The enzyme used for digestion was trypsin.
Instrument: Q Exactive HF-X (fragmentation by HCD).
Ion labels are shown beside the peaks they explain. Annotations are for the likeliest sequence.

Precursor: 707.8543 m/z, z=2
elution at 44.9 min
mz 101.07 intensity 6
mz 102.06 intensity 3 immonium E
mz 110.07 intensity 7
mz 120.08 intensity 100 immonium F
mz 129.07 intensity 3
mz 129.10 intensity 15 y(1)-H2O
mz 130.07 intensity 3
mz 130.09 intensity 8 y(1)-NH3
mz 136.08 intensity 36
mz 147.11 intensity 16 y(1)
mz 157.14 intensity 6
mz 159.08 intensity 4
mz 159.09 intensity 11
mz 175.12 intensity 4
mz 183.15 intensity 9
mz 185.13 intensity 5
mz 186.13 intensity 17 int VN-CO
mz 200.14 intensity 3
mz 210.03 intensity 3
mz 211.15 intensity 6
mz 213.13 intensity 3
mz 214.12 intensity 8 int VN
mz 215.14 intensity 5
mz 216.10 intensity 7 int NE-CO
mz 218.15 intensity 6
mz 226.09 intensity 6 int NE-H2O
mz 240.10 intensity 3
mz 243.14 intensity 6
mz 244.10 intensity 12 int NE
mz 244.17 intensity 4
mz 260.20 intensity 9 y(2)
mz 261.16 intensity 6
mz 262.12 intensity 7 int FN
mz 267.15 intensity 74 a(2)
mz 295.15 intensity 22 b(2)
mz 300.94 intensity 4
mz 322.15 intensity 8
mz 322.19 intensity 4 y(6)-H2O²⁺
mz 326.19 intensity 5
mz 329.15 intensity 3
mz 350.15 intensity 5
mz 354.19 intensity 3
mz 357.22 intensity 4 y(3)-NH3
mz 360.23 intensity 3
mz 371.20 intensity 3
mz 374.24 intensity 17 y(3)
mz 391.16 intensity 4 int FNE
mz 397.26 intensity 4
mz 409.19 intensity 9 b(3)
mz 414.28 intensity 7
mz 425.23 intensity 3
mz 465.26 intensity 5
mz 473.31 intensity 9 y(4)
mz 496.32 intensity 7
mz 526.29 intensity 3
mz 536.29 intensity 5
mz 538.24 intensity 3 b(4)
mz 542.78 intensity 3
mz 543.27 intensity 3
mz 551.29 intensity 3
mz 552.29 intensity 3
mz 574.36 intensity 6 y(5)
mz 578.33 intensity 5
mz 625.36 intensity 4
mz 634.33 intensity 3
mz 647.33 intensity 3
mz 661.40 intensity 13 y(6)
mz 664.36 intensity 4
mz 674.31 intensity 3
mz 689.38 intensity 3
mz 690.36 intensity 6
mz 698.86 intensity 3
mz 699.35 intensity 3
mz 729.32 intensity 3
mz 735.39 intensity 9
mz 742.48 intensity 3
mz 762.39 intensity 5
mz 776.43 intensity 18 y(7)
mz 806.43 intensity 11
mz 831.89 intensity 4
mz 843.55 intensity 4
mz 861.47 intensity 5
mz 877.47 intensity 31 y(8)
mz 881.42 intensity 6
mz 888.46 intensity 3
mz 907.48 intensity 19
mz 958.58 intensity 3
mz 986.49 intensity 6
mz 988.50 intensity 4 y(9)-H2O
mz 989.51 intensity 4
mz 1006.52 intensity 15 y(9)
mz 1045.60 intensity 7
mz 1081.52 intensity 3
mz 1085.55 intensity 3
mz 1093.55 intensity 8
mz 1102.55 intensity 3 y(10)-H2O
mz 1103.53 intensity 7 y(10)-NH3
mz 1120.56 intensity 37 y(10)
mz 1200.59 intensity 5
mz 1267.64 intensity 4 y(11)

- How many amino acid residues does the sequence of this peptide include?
  The peptide has 12 residues.

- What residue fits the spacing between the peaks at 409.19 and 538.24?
  The spacing comes out at 129.05. That corresponds to glutamate (E), residue mass 129.04.

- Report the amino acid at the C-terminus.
  It is lysine (K).

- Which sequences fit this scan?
  FFNETDSTVNLK
Estimated probability: 99%
Not ruled out: n/a

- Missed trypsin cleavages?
  The peptide contains none.